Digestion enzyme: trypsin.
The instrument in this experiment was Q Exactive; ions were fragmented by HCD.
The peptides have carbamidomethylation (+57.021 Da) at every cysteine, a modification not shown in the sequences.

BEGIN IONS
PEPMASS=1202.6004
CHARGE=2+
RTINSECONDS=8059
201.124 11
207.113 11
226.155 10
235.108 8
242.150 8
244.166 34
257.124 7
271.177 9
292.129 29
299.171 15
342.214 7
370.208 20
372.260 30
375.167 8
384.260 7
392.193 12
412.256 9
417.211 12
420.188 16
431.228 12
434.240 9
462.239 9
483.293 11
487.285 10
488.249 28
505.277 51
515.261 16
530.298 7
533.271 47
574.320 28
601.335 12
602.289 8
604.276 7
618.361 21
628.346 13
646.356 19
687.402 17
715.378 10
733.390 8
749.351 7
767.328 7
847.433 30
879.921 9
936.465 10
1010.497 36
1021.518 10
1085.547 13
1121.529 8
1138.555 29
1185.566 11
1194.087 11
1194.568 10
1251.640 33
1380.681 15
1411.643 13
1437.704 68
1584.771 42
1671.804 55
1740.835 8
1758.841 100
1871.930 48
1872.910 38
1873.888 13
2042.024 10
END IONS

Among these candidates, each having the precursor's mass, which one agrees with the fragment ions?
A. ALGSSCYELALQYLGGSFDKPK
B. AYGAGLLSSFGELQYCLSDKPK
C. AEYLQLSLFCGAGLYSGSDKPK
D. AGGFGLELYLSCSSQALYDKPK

B
Matched fragment ions of the b and y series: 4 for A, 26 for B, 4 for C and 5 for D.

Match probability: 99%
Identified fragments:
244.166 → y2
372.260 → y3
487.285 → y4
574.320 → y5
687.402 → y6
847.433 → y7
1010.497 → y8
1138.555 → y9
1251.640 → y10
1380.681 → y11
1437.704 → y12
1584.771 → y13
1671.804 → y14
1758.841 → y15
879.921 → y15++
1871.930 → y16
936.465 → y16++
2042.024 → y18
1021.518 → y18++
1085.547 → y20++
235.108 → b2
292.129 → b3
420.188 → b5
533.271 → b6
646.356 → b7
733.390 → b8
226.155 → y2-H2O
1121.529 → y9-NH3
1740.835 → y15-H2O
515.261 → b6-H2O
628.346 → b7-H2O
715.378 → b8-H2O
207.113 → a2
392.193 → a5
505.277 → a6
618.361 → a7
1194.087 → precursor-NH3++
201.124 → int LS
242.150 → int LQ
299.171 → int GAGL